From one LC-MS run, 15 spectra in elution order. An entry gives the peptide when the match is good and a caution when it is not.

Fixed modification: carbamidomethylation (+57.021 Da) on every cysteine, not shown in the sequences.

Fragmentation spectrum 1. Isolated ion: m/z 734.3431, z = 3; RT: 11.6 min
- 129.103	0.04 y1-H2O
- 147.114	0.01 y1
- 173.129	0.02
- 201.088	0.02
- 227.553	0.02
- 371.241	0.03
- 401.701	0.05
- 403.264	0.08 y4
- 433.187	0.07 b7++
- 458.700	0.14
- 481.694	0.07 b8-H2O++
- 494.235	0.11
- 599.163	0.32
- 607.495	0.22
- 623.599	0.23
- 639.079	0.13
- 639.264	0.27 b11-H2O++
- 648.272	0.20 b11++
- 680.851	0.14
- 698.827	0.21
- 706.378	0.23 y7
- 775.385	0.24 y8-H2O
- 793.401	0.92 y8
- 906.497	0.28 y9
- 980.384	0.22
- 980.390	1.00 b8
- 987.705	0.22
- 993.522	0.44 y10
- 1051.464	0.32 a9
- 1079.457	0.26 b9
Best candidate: (ac)-AQTHHTM(ox)DVESLSSSEGKAK, probability 90%
Calculated monoisotopic mass: 2200.0066 Da
Bonds covered: 9 of 19
Neutral mass: 2200.007 Da

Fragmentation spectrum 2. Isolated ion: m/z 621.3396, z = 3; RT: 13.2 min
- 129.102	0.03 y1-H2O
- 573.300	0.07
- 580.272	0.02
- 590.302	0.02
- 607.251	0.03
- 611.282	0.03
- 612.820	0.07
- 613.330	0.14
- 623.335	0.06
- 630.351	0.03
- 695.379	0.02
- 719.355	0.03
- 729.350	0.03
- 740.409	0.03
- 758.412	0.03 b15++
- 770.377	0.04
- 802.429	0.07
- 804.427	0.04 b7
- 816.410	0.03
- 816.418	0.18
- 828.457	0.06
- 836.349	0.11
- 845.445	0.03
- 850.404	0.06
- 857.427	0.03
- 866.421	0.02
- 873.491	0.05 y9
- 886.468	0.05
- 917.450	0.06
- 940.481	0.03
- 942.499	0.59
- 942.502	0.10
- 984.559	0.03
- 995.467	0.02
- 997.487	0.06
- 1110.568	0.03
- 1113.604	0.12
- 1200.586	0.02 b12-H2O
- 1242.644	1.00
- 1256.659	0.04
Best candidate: KAM(ox)TDKIANAGTVVVEAK, probability 60%
Neutral mass: 1860.997 Da

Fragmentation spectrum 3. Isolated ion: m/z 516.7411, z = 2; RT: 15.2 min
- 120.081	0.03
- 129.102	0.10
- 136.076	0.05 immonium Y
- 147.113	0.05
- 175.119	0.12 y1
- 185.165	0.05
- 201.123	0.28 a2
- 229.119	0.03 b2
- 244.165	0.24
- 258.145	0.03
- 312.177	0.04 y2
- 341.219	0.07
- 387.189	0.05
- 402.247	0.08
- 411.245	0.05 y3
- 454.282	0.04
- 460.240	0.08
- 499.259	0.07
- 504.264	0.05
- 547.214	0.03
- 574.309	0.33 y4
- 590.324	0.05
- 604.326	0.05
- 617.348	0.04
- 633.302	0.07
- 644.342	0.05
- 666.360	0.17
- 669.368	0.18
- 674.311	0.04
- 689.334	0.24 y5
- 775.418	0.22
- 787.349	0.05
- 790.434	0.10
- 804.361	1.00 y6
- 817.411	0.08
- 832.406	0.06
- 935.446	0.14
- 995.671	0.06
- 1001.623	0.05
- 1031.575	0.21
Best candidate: DIDDYVHR, probability 99%
Calculated monoisotopic mass: 1031.4672 Da
Bonds covered: 6 of 7
Neutral mass: 1031.468 Da

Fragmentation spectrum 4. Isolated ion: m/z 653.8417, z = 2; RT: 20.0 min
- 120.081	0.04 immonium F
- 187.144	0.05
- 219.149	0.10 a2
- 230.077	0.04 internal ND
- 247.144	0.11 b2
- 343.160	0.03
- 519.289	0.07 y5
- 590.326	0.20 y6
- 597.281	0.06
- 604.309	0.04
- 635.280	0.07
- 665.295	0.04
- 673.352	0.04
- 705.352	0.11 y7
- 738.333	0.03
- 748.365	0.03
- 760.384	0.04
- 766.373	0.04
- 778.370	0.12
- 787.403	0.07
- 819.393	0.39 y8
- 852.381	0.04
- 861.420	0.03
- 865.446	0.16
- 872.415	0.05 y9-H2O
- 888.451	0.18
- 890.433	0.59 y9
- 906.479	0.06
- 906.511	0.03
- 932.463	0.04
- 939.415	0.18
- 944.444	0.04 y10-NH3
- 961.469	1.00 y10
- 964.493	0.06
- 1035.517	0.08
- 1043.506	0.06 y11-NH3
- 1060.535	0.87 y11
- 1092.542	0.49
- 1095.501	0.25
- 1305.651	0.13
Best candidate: FVVAANDAGSISR, probability 99%
Calculated monoisotopic mass: 1305.6677 Da
Bonds covered: 7 of 12
Neutral mass: 1305.669 Da

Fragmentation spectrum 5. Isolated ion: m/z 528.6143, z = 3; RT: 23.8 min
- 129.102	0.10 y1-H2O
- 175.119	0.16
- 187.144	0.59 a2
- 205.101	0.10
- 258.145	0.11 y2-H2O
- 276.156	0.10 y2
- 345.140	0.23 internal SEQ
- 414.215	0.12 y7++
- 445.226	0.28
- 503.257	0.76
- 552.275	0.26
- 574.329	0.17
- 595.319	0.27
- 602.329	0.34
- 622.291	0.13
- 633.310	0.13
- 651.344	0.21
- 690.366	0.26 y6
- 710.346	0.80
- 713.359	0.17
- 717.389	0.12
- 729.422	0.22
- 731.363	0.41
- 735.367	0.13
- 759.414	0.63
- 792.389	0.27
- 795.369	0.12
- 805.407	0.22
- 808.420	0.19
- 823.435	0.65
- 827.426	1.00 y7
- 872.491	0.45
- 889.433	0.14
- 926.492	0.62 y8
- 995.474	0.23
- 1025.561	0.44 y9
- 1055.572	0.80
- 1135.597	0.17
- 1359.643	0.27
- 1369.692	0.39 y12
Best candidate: TLSEQVVHDSLVEK, probability 90%
Calculated monoisotopic mass: 1582.8203 Da
Bonds covered: 6 of 13
Neutral mass: 1582.821 Da

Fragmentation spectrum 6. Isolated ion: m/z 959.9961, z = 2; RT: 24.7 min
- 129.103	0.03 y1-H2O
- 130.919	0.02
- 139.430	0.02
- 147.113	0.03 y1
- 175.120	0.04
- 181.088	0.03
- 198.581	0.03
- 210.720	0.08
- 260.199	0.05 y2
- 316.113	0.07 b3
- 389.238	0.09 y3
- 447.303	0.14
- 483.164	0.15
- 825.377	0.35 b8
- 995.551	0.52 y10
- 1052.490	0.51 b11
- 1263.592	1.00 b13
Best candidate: AEDLTTGHVGAPNPAVEIK, probability 90%
Calculated monoisotopic mass: 1917.9796 Da
Bonds covered: 8 of 18
Neutral mass: 1917.978 Da

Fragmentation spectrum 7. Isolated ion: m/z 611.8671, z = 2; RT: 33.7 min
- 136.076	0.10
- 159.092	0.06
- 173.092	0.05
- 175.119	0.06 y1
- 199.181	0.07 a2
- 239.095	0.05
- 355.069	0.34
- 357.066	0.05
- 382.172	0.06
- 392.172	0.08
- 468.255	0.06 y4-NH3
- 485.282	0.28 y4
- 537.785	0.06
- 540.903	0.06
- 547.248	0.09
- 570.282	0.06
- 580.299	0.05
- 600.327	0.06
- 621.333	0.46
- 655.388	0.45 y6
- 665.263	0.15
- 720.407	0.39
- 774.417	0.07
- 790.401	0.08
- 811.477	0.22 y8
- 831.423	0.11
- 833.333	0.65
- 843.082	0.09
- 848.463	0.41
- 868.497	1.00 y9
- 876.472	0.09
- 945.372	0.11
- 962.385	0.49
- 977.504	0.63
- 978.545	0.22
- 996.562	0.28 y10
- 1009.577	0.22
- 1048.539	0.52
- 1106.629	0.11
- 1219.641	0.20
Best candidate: ILQGGVGIPNVR, probability 99%
Calculated monoisotopic mass: 1221.7194 Da
Bonds covered: 6 of 11
Neutral mass: 1221.720 Da

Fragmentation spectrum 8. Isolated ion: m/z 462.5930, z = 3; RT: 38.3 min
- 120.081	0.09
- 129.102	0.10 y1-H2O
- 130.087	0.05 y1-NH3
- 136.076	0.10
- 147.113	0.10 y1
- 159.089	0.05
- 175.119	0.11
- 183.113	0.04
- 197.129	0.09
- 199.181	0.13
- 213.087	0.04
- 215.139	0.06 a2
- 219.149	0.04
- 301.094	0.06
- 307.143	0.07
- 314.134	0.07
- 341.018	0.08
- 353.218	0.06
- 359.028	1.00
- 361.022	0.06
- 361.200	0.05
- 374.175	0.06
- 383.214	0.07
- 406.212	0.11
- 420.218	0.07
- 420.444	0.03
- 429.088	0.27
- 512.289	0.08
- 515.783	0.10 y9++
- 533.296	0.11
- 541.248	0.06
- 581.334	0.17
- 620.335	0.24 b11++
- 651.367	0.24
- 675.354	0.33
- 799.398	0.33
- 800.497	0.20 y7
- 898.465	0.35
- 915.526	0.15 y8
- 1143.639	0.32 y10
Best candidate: EILDDVRAEVVK, probability 90%
Calculated monoisotopic mass: 1384.7562 Da
Bonds covered: 5 of 11
Neutral mass: 1384.757 Da

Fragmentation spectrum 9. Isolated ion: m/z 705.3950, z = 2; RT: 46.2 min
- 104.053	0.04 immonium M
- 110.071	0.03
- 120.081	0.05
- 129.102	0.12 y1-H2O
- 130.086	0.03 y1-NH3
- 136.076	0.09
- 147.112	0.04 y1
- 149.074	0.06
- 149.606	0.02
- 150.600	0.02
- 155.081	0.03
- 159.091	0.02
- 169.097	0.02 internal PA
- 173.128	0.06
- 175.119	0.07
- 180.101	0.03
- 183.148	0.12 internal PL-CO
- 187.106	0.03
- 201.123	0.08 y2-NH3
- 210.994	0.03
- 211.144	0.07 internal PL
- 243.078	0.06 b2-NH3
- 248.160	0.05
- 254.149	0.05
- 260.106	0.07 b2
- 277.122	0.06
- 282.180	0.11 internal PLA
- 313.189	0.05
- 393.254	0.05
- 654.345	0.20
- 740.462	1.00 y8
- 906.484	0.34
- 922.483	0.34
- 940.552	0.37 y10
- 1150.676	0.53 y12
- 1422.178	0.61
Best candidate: MQPLAEPALAAVAK, probability 90%
Calculated monoisotopic mass: 1408.7748 Da
Bonds covered: 4 of 13
Neutral mass: 1408.775 Da

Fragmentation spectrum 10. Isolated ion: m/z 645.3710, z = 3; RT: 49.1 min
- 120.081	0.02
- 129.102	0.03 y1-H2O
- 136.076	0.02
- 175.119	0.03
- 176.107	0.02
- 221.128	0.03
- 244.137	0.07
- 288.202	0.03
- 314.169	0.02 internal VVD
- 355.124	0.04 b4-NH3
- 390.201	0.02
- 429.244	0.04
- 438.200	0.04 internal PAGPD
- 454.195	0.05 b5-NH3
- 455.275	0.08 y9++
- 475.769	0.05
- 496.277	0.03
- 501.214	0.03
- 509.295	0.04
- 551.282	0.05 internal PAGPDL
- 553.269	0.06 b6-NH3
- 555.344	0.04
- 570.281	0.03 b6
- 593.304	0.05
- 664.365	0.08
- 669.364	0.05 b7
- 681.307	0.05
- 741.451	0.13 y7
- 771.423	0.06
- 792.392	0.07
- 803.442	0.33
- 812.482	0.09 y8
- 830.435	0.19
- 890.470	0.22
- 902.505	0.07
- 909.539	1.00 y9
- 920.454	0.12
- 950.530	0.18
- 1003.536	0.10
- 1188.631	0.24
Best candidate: ANGEVVVDKIPAGPDLIVK, probability 90%
Calculated monoisotopic mass: 1933.0884 Da
Bonds covered: 5 of 18
Neutral mass: 1933.091 Da
Probable co-eluting peptide: FTPDCKGQISPLGDFVR, 3+, precursor 646.32. Ions: 175.12 -> y1, 593.30 -> y5, 803.44 -> y7, 890.47 -> y8, 1188.63 -> y11

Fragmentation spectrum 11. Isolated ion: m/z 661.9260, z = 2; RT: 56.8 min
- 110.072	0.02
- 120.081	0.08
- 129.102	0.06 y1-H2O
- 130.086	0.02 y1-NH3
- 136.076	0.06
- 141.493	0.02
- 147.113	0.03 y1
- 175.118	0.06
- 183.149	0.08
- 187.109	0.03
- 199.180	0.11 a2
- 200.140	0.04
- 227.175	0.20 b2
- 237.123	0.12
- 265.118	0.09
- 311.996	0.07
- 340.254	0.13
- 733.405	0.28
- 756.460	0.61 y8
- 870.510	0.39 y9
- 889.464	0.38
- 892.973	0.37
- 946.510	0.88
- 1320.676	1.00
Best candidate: ILILNPAGTAIVK, probability 90%
Calculated monoisotopic mass: 1321.8333 Da
Bonds covered: 4 of 12
Neutral mass: 1321.837 Da

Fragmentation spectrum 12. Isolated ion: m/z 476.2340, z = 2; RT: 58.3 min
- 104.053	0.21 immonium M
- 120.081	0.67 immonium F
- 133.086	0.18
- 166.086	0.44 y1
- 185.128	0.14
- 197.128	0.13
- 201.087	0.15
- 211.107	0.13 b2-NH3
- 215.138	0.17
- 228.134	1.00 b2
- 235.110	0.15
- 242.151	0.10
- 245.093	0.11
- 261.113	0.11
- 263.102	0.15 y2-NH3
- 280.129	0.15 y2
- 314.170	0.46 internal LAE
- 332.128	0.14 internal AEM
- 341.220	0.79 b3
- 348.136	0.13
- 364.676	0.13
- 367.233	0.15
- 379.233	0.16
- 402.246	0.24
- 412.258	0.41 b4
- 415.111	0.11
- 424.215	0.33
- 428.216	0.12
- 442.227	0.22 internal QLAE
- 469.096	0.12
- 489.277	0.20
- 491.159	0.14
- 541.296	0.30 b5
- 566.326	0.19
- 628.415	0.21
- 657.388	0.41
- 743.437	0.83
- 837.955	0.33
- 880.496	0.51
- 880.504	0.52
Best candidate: VQLAEMNF, probability 99%
Calculated monoisotopic mass: 950.4532 Da
Bonds covered: 6 of 7
Neutral mass: 950.453 Da

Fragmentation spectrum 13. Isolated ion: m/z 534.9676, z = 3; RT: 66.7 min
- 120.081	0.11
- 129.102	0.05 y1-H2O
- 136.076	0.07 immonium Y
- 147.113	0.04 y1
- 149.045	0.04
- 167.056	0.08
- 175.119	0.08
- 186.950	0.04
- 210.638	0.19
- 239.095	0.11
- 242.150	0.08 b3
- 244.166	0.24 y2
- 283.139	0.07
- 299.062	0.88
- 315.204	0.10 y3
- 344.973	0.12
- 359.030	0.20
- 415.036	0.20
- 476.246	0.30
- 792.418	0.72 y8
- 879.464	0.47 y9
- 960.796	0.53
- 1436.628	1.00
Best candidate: AGLQGLALSAAATYAPK, probability 90%
Calculated monoisotopic mass: 1601.8777 Da
Bonds covered: 6 of 16
Neutral mass: 1601.881 Da

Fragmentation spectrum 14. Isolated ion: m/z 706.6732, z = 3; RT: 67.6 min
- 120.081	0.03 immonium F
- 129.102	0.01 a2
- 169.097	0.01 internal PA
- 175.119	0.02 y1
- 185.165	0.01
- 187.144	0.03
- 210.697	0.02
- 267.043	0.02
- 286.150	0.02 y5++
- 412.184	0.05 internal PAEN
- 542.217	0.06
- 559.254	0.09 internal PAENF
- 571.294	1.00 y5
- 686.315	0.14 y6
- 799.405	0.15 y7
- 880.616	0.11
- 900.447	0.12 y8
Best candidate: VGVPAENFPFCTIDPNNAR, probability 90%
Calculated monoisotopic mass: 2117.0000 Da
Bonds covered: 5 of 18
Neutral mass: 2116.998 Da

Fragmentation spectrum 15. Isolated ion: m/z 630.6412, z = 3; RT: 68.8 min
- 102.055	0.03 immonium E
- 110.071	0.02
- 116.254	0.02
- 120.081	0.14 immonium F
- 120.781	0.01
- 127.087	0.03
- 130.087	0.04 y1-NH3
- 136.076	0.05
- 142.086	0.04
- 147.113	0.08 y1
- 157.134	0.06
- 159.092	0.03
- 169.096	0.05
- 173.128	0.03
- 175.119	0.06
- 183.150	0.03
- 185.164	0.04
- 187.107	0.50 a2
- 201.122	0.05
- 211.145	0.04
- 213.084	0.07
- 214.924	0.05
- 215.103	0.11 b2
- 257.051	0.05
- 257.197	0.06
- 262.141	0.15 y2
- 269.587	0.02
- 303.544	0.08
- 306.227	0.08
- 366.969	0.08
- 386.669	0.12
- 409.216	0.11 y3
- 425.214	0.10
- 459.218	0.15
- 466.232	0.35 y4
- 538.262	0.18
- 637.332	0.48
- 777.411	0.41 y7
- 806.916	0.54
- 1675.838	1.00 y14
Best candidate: DVETFAM(ox)RFPTIGFDK, probability 90%
Calculated monoisotopic mass: 1888.9029 Da
Bonds covered: 6 of 15
Neutral mass: 1888.902 Da

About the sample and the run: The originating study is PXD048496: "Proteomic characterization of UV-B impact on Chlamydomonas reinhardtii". The biological source of the sample is Chlamydomonas reinhardtii. Recorded for this sample: material: cells, membrane-enriched pellet; treatment: UV-B; time: 16 h; medium: High Salt Medium. The proteins underwent trypsin digestion. Instrument for these spectra: Q Exactive HF.